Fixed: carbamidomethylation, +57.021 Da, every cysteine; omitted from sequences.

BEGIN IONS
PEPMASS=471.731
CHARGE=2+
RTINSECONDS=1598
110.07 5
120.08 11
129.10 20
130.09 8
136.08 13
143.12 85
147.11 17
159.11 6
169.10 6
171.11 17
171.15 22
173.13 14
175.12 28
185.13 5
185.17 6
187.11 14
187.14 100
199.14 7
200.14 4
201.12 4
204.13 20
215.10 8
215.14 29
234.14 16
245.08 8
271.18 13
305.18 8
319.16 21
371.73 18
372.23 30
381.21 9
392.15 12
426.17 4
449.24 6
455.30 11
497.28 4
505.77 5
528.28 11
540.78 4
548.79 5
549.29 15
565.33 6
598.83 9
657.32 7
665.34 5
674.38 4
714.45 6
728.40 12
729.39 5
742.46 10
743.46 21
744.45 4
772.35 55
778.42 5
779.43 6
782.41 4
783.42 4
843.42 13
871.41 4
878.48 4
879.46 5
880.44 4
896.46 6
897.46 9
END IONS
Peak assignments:
  147.11 y1
  234.14 y2
  381.21 y3
  528.28 y4
  657.32 y5
  772.35 y6
  871.41 y7
  171.11 b2
  129.10 y1-H2O
  130.09 y1-NH3
  143.12 a2
  392.15 internal DEF
  120.08 imm F
Candidate sequences:
1. AVDEFFSK [99%]
Modifications: none
Share of listed intensity explained: 32%
Observed mass: 941.447 Da
Stretches of unproven order: none
Further peaks fit a co-eluting peptide: VDYFIASK/2 at m/z 471.75, with b2 215.10, y3 305.18, y5 565.33, y6 728.40, y7 843.42

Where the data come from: The analysed material came from Scophthalmus maximus. Sample conditions: material: liver lipid droplets; time: 48 hours post-injection; treatment: PBS injection (control). The proteins had been digested by trypsin. Mass spectrometer: Q Exactive HF. Fragmentation method: HCD.